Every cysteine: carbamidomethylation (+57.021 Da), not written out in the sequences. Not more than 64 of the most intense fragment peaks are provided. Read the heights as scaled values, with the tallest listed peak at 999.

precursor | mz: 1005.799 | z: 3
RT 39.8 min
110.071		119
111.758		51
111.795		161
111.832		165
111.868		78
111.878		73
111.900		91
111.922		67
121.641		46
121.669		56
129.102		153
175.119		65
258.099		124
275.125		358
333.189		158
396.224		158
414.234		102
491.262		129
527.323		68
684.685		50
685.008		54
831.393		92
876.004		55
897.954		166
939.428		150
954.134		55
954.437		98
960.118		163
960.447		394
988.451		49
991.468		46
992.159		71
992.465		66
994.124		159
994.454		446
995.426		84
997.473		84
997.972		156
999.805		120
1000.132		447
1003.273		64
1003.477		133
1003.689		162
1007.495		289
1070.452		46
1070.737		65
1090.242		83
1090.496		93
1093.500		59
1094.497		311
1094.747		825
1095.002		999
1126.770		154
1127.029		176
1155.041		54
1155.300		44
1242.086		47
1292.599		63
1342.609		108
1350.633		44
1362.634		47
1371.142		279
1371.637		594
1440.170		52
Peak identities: y1 175.12, y3 333.19, y10 954.44, y16 2+ 831.39, y18 2+ 939.43, y26 2+ 1342.61, y27 2+ 1371.14, b2 275.13, y12-H2O 1094.50, H immonium 110.07, y27 2+ isotope 1371.64
Top candidate: HHGTTGVYGIDTDRQQHGTTGGYAGDTGR, probability 90%
Elemental formula: C124H187N43O46
Bond coverage: 7 of 28
Measured neutral mass: 3014.375 Da
Residues whose order the peaks leave open: T4-D11, T12-D13, R14-T19, T20-D26, T27-G28

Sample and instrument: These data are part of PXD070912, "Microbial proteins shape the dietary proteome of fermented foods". Bead-beating lysis in 5% SDS, S-Trap digestion with trypsin, 1 µg peptides on 75 cm PepMap C18 nanoLC, 140 min gradient, Orbitrap Exploris 480 DDA top-15. Digest: trypsin. Instrument and fragmentation method: Orbitrap Exploris 480, HCD.